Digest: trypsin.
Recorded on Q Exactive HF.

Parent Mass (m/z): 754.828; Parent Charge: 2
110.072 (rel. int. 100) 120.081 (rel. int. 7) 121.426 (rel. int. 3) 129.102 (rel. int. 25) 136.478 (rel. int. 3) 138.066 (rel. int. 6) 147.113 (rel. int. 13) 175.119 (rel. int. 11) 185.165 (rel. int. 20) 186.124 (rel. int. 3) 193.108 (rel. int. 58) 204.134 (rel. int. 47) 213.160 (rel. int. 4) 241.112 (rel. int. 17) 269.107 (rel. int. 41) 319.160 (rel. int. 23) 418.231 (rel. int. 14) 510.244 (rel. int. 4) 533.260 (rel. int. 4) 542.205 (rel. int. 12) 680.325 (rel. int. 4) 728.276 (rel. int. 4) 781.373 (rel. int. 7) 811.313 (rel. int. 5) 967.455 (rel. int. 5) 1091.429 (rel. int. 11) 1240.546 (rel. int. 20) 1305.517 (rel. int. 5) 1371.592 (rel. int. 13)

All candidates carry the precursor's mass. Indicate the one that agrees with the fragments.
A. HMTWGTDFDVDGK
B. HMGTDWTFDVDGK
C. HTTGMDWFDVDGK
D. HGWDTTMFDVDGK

HMGTDWTFDVDGK, option B. Per candidate, the matched b and y ions number 11 for A, 15 for B, 9 for C and 9 for D.

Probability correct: 99%
Annotation:
* 110.07 = Imm-H
* 120.08 = Imm-F
* 129.10 = y1-H2O
* 147.11 = y1
* 186.12 = y2-H2O
* 204.13 = y2
* 241.11 = a2
* 269.11 = b2
* 319.16 = y3
* 418.23 = y4
* 533.26 = y5
* 542.21 = b5
* 680.33 = y6
* 728.28 = b6
* 781.37 = y7
* 811.31 = b7-H2O
* 967.46 = y8
* 1091.43 = b9
* 1240.55 = y11
* 1305.52 = b11
* 1371.59 = y12